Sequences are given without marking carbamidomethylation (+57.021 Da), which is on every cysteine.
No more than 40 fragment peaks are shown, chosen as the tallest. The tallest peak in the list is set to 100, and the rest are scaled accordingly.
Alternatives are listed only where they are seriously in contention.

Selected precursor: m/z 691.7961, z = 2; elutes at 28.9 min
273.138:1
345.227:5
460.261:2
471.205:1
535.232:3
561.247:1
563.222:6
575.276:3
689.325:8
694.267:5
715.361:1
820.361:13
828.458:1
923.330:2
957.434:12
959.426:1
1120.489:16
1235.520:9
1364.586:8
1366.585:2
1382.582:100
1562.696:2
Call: FDYHMNDDLGR, probability 99%
Modifications: none; Formula: C59H83N17O20S; Calculated mass: 1381.5721 Da; Explained intensity: 90%; Precursor neutral mass: 1381.578 Da; Peptide ends: one end was not made by the enzyme; Order not shown by the fragments: L9-R11
Ions assigned:
273.138:1 ?
345.227:5 y3
460.261:2 ?
471.205:1 ?
535.232:3 a4
561.247:1 ?
563.222:6 b4
575.276:3 y5
689.325:8 y6
694.267:5 b5
715.361:1 ?
820.361:13 y7
828.458:1 ?
923.330:2 b7
957.434:12 y8
959.426:1 ?
1120.489:16 y9
1235.520:9 y10
1364.586:8 ?
1366.585:2 ?
1382.582:100 parent
1562.696:2 ?

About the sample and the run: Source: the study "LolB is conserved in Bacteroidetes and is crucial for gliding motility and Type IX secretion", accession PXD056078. Sample source (organism): Flavobacterium johnsoniae. Peptides were produced with trypsin as the protease. Acquisition instrument: timsTOF Pro.